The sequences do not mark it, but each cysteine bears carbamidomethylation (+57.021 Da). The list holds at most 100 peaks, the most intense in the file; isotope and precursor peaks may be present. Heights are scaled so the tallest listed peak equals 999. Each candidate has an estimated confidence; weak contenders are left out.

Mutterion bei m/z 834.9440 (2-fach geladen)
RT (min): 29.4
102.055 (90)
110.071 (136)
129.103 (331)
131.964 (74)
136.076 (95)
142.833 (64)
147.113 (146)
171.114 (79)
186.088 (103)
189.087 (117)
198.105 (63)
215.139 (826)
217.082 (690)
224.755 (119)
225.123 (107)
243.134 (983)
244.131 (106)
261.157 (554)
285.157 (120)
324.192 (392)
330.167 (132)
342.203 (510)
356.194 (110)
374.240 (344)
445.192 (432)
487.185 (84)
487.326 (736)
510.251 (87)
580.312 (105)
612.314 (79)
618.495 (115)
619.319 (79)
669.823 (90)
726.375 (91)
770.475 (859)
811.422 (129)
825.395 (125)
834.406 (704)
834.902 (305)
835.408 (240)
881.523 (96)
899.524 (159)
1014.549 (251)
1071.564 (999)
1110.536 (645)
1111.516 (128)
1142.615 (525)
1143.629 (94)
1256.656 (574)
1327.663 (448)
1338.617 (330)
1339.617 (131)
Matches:
- EIVANAGDEPSVIINK, probability 99%
Calculated monoisotopic mass: 1667.8730 Da | Precursor mass error: +0.3 ppm | Explained intensity: 62% | Backbone bonds with an ion: 12 of 15 | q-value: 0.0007 | Neutral mass: 1667.873 Da
Matched peaks:
| m/z | ion |
|---|---|
| 102.055 | a1 |
| 129.103 | y1-H2O |
| 147.113 | y1 |
| 171.114 | internal VA |
| 186.088 | internal AN |
| 215.139 | a2 |
| 225.123 | b2-H2O |
| 243.134 | b2 |
| 244.131 | y2-NH3 |
| 261.157 | y2 |
| 285.157 | internal VAN |
| 324.192 | b3-H2O |
| 342.203 | b3 |
| 356.194 | internal VANA |
| 374.240 | y3 |
| 487.326 | y4 |
| 510.251 | b5-NH3 |
| 580.312 | b6-H2O |
| 770.475 | y7 |
| 881.523 | y8-H2O |
| 899.524 | y8 |
| 1014.549 | y9 |
| 1071.564 | y10 |
| 1142.615 | y11 |
| 1256.656 | y12 |

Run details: The digest was prepared with trypsin. Fragmentation: HCD; instrument: Q Exactive.